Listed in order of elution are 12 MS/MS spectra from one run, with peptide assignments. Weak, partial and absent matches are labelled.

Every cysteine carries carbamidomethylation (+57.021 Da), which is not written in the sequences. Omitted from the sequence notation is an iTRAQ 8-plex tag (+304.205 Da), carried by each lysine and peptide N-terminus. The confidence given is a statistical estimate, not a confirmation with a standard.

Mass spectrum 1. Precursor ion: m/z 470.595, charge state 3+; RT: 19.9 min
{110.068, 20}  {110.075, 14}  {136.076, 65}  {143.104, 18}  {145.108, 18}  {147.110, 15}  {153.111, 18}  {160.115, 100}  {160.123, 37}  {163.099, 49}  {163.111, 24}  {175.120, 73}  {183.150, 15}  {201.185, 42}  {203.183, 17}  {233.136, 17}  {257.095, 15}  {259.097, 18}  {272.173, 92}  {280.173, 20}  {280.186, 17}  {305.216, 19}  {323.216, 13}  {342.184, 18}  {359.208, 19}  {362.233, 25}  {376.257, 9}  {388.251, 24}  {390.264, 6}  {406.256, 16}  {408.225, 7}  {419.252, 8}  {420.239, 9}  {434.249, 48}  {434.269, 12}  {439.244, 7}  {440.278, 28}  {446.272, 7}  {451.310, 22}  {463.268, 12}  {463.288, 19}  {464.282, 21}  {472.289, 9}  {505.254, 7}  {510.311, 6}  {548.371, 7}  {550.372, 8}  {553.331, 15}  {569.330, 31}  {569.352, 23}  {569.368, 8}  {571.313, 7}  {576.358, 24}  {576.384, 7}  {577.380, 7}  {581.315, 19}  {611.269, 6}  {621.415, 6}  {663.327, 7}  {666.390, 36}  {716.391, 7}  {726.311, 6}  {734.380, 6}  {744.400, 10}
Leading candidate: EFYPPLPSR - 90%
Calculated mass: 1408.7658 Da; Stretches of unproven order: P7-S8
What each peak is: [(175.120, "y1"), (136.076, "immonium Y"), (434.249, "b1"), (666.390, "y6"), (569.330, "y5"), (581.315, "b2"), (359.208, "y3"), (342.184, "y3-NH3"), (406.256, "a1"), (553.331, "a2"), (744.400, "b3"), (472.289, "y4"), (716.391, "a3")]

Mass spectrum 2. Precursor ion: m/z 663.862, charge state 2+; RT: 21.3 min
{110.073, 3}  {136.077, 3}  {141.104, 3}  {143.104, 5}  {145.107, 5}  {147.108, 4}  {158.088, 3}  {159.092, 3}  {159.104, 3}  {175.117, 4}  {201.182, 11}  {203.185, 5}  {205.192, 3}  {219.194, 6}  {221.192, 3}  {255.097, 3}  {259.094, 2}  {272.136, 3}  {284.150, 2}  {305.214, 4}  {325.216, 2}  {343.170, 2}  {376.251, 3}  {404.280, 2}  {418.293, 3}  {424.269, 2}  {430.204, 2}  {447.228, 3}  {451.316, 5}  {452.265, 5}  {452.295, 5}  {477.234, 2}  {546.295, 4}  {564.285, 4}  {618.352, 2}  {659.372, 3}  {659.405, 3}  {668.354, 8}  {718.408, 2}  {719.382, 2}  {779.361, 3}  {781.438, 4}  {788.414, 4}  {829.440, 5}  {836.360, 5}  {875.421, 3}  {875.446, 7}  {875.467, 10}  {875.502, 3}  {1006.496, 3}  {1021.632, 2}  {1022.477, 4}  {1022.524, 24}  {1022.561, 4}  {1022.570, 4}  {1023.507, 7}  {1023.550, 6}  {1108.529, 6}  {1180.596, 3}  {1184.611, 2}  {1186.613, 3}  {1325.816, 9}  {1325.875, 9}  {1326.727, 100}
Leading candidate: FSEIVSAGGR - 90%
Calculated mass: 1325.7246 Da; Stretches of unproven order: S6-G9
What each peak is: [(1326.727, "p"), (875.467, "y9"), (668.354, "b3"), (788.414, "y8"), (175.117, "y1"), (546.295, "y6"), (781.438, "b4"), (272.136, "y3-NH3"), (659.372, "y7"), (447.228, "y5"), (158.088, "y1-NH3"), (430.204, "y5-NH3"), (343.170, "y4-NH3")]

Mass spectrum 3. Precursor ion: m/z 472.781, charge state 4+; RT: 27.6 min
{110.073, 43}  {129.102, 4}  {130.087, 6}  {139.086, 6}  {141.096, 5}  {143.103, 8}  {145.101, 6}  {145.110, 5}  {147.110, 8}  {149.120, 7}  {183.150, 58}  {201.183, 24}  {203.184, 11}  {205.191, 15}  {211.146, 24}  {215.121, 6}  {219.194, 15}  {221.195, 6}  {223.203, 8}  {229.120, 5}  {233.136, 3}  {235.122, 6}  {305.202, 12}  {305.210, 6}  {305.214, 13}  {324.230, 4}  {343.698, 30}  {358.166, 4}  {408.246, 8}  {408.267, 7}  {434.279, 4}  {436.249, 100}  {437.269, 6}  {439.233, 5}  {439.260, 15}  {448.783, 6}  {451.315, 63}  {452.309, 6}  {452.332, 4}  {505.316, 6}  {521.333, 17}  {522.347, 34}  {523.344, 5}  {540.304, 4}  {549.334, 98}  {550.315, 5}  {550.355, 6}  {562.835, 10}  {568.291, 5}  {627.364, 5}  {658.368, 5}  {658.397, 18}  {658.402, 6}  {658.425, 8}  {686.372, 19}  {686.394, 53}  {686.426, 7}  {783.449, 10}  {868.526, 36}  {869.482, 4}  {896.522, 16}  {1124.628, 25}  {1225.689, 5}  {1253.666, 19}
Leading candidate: MIHPIIDELAK - 99%
Calculated mass: 1887.1113 Da; Stretches of unproven order: none
What each peak is: [(436.249, "b1"), (549.334, "b2"), (451.315, "y1"), (686.394, "b3"), (110.073, "immonium H"), (868.526, "a5"), (522.347, "y2"), (343.698, "b3^2+"), (1124.628, "b7"), (1253.666, "b8"), (521.333, "a2"), (896.522, "b5"), (562.835, "b7^2+"), (783.449, "b4"), (305.210, "cleaved tag"), (658.402, "a3"), (505.316, "b6^2+"), (1225.689, "a8"), (568.291, "int. PIIDE")]

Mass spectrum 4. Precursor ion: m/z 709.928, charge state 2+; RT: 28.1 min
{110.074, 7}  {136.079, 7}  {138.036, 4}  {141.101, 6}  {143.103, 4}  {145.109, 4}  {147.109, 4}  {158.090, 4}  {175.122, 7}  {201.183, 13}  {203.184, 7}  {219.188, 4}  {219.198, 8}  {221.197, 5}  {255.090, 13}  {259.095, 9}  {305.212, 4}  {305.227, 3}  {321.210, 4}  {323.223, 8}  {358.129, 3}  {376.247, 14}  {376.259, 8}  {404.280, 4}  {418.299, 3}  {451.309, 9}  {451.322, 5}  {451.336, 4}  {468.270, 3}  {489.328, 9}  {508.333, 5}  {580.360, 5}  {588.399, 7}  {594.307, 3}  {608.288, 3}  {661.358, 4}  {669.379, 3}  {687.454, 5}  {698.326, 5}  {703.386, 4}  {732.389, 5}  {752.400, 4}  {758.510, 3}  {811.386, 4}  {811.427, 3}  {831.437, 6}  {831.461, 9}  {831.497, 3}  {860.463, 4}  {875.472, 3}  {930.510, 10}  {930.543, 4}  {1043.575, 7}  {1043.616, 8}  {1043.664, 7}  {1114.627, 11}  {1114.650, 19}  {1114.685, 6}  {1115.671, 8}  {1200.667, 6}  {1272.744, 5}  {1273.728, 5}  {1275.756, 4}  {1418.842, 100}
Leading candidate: ALVVAAQLSSR - 99%
Calculated mass: 1417.8560 Da; Stretches of unproven order: A6-S10
What each peak is: [(376.247, "b1"), (831.461, "y8"), (489.328, "b2"), (1043.616, "y10"), (175.122, "y1"), (588.399, "b3"), (732.389, "y7"), (687.454, "b4"), (930.543, "y9"), (661.358, "y6"), (158.090, "y1-NH3"), (305.212, "cleaved tag"), (758.510, "b5")]

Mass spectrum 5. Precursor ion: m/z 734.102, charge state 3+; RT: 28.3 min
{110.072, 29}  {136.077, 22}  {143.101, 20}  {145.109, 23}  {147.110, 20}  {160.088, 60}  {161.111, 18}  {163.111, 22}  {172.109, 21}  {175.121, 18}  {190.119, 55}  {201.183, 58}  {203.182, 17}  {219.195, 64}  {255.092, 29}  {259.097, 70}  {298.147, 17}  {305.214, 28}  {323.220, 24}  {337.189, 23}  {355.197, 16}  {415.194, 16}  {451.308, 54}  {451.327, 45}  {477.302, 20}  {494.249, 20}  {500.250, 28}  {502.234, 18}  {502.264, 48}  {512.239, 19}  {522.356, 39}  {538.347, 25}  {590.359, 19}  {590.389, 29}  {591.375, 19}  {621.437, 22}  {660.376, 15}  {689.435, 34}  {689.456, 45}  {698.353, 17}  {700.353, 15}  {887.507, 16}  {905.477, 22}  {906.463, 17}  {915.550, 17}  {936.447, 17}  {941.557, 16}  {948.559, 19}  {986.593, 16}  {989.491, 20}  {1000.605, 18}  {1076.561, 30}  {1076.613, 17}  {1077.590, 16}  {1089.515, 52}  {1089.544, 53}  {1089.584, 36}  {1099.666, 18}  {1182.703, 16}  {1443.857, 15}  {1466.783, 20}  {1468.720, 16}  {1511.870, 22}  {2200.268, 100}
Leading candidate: TAIVPEAITLEHVAK - 99%
Calculated mass: 2199.3088 Da; Stretches of unproven order: T1-A2, P5-E6, L10-H12
What each peak is: [(689.456, "b4"), (451.327, "y1"), (522.356, "y2"), (110.072, "immonium H"), (590.389, "b3"), (305.214, "cleaved tag"), (621.437, "y3"), (1511.870, "y11"), (477.302, "b2"), (1099.666, "b8"), (1000.605, "y6"), (915.550, "b6"), (1182.703, "b9-H2O"), (986.593, "b7")]

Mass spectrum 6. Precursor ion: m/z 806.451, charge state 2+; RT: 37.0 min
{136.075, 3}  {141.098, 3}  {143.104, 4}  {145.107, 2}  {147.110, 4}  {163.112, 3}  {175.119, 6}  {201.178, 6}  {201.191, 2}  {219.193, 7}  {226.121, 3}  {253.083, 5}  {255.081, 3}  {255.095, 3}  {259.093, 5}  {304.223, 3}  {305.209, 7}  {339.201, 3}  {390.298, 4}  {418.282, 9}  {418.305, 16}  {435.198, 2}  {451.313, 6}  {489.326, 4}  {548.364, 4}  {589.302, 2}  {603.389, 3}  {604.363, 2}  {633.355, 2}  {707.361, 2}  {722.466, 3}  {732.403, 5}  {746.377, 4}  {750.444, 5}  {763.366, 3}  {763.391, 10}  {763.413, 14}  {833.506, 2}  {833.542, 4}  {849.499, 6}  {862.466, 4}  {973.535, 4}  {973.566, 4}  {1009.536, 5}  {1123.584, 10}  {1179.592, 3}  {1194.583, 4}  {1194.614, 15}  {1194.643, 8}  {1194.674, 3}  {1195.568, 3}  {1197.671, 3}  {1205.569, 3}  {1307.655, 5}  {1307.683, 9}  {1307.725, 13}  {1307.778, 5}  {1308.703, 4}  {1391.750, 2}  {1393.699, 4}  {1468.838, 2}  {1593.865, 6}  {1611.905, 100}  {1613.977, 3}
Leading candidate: LANFVPLTNYR - 99%
Calculated mass: 1610.9087 Da; Stretches of unproven order: P6-Y10
What each peak is: [(1611.905, "p"), (418.305, "b1"), (1194.614, "y10"), (763.413, "y6"), (1123.584, "y9"), (305.209, "cleaved tag"), (849.499, "b5"), (175.119, "y1"), (750.444, "b4"), (1009.536, "y8"), (489.326, "b2"), (390.298, "a1"), (862.466, "y7"), (746.377, "y6-NH3"), (136.075, "immonium Y"), (589.302, "y10-NH3^2+"), (435.198, "y3-NH3")]

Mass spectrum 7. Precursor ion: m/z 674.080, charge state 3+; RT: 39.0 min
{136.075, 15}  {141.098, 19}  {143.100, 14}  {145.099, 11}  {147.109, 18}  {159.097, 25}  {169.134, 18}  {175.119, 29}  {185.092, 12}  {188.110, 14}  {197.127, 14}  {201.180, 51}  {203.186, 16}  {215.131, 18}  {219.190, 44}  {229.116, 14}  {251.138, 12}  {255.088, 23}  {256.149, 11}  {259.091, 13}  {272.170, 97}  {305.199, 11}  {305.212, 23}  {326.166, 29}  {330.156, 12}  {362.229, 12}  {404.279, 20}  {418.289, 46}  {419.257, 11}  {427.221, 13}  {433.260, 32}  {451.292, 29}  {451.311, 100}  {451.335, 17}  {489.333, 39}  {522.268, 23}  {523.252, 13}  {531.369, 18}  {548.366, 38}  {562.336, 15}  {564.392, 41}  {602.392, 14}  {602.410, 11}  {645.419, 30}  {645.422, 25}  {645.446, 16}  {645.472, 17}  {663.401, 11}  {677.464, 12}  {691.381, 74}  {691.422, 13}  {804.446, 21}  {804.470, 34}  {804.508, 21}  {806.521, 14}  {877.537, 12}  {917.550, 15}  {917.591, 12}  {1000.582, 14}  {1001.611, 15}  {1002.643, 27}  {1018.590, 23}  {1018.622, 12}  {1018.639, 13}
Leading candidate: GTVEIITPVELIK - 99%
Calculated mass: 2019.2441 Da; Stretches of unproven order: T2-V3, P8-V9, E10-L11
What each peak is: [(451.311, "y1"), (691.381, "b4"), (564.392, "y2"), (804.470, "b5"), (326.166, "int. PVE"), (1002.643, "y6"), (917.550, "b6"), (562.336, "b3"), (1000.582, "b7-H2O"), (806.521, "y4"), (1018.622, "b7"), (362.229, "b1")]

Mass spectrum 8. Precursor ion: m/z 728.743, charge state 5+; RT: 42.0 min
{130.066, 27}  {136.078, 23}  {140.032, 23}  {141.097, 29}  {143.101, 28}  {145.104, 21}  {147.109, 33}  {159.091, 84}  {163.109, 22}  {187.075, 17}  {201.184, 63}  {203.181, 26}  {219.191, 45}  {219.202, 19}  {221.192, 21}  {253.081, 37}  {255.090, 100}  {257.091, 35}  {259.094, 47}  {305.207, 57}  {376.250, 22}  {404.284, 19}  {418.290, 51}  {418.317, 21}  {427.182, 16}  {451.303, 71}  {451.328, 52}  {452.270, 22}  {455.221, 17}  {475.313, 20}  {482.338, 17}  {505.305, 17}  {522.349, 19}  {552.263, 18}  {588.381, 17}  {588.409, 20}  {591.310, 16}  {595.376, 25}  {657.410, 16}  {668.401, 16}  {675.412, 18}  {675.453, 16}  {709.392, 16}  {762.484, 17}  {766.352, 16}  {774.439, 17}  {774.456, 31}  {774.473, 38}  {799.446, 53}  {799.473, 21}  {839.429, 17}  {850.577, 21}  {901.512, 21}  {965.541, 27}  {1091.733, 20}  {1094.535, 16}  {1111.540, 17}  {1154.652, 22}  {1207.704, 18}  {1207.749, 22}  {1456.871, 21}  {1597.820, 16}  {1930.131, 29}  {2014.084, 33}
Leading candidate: LGLSIDEDAGDADADMPPLEDVDADAEGSK - 60%
What each peak is: [(418.290, "b1"), (595.376, "y3"), (588.409, "b3"), (475.313, "b2")]

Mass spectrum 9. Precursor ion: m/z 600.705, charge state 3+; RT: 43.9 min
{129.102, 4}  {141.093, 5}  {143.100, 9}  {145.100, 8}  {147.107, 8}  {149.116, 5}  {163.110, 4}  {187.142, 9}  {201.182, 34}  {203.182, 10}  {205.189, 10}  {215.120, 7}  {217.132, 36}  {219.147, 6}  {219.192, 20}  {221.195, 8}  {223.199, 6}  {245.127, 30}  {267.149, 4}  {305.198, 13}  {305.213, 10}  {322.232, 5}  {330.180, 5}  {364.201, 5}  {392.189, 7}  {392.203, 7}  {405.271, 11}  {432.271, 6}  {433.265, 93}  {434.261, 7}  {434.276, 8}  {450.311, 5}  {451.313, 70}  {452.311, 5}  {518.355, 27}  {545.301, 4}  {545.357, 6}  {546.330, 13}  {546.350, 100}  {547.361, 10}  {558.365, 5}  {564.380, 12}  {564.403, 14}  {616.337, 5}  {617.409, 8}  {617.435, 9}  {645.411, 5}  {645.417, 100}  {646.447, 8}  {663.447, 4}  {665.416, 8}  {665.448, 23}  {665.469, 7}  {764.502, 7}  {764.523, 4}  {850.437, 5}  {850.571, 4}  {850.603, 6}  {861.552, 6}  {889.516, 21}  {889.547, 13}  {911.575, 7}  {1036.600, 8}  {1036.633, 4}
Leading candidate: QLVPFFVTIK - 99%
Calculated mass: 1799.1171 Da; Stretches of unproven order: P4-F5
What each peak is: [(645.417, "b3"), (546.350, "b2"), (433.265, "b1"), (451.313, "y1"), (217.132, "int. PF-CO"), (245.127, "int. PF"), (518.355, "a2"), (665.448, "y3"), (564.403, "y2"), (889.547, "b5"), (405.271, "a1"), (547.361, "y2-NH3"), (617.435, "a3"), (1036.600, "b6"), (911.575, "y5"), (764.523, "y4")]

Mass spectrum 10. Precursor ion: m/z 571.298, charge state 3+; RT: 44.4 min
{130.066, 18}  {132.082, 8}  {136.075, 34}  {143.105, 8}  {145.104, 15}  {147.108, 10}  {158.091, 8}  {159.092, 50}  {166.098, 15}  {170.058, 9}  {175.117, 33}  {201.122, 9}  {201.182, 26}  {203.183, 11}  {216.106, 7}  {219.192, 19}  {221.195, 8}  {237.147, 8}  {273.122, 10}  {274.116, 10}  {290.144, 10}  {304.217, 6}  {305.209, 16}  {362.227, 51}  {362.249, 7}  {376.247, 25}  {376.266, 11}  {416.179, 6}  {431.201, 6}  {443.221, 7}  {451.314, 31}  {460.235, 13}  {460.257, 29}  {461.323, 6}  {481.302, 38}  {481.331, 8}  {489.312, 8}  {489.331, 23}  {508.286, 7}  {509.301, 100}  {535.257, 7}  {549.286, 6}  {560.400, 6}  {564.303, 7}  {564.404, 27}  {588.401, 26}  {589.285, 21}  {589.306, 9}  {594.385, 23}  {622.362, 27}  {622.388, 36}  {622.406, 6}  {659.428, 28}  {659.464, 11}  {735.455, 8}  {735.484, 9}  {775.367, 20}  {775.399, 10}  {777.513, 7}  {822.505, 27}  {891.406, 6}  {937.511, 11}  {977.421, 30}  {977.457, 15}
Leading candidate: GFLISDWEGLDR - 99%
Calculated mass: 1710.8884 Da; Stretches of unproven order: G9-L10
What each peak is: [(509.301, "b2"), (362.227, "b1"), (159.092, "immonium W"), (481.302, "a2"), (622.388, "b3"), (175.117, "y1"), (977.421, "y8"), (460.257, "y4"), (822.505, "b5"), (594.385, "a3"), (589.285, "y5"), (775.367, "y6"), (305.209, "cleaved tag"), (937.511, "b6"), (273.122, "y2-NH3"), (290.144, "y2"), (201.122, "int. IS"), (735.484, "b4"), (158.091, "y1-NH3"), (443.221, "y4-NH3")]

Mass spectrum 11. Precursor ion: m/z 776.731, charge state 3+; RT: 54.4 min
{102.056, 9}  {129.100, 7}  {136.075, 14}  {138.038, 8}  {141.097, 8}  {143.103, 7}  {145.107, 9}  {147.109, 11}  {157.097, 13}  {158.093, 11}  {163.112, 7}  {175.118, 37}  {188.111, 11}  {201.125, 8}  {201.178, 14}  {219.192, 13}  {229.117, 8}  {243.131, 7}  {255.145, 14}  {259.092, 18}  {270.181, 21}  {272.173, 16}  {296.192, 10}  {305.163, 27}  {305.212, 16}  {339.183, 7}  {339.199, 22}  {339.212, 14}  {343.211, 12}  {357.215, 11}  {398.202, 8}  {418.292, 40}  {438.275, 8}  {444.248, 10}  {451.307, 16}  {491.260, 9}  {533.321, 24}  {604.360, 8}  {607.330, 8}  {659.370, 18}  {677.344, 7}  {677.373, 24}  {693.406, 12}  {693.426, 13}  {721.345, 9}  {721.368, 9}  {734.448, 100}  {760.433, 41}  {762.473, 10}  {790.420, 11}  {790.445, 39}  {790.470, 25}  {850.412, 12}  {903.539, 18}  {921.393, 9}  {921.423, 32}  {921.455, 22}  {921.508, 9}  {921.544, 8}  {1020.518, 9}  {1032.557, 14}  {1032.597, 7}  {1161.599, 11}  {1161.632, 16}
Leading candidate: LDGSILEEFVAENYTAPR - 99%
Calculated mass: 2327.1952 Da; Stretches of unproven order: G3-S4
What each peak is: [(418.292, "b1"), (175.118, "y1"), (790.470, "b5"), (533.321, "b2"), (677.373, "b4"), (921.455, "y8"), (659.370, "b4-H2O"), (903.539, "b6"), (272.173, "y2"), (305.212, "cleaved tag"), (1161.632, "b8"), (255.145, "y2-NH3"), (136.075, "immonium Y"), (343.211, "y3"), (850.412, "y7"), (158.093, "y1-NH3"), (444.248, "y4"), (762.473, "a5"), (102.056, "immonium E"), (721.368, "y6"), (1020.518, "y9"), (607.330, "y5"), (1032.597, "b7")]

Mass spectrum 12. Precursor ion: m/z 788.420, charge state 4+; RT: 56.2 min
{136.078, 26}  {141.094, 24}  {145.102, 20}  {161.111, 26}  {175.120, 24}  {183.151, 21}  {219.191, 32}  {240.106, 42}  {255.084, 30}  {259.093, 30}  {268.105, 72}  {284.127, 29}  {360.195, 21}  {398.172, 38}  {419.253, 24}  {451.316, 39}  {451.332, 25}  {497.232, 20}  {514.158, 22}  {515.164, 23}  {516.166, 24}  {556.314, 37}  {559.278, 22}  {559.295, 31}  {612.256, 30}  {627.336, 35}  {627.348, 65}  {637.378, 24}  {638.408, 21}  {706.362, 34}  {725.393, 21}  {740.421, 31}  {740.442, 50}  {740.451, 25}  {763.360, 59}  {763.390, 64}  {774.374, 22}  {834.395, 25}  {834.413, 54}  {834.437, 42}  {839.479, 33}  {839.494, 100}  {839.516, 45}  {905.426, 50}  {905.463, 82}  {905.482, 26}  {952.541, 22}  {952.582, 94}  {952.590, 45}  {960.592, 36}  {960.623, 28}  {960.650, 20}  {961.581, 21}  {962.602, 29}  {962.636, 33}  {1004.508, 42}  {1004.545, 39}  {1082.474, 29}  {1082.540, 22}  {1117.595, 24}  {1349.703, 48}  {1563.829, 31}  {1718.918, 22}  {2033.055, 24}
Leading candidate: NHAIVLPDANVDATLNALVAAGFGAAGQR - 99%
Calculated mass: 3149.6888 Da; Stretches of unproven order: P7-D12, A13-A17, G24-A26, G27-Q28
What each peak is: [(839.494, "b5"), (905.463, "y10"), (627.348, "b3"), (763.390, "y8"), (834.413, "y9"), (740.442, "b4"), (952.590, "b6"), (1004.545, "y11"), (556.314, "b2"), (706.362, "y7"), (559.295, "y6"), (1563.829, "b12"), (175.120, "y1"), (419.253, "b1"), (1117.595, "y12"), (1718.918, "b14-NH3"), (360.195, "y3"), (497.232, "int. PDANV")]

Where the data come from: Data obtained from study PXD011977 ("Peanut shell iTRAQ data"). The sample material stems from Arachis hypogaea. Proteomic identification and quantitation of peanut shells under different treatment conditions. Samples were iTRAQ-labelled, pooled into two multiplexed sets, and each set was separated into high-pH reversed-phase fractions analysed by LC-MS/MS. Sample details: run type: fraction series; material: shell; extract: high-pH reversed-phase peptide fraction; itraq channels: mixed treatment conditions. The peptides come from proteins digested with trypsin. Measured on TripleTOF 5600.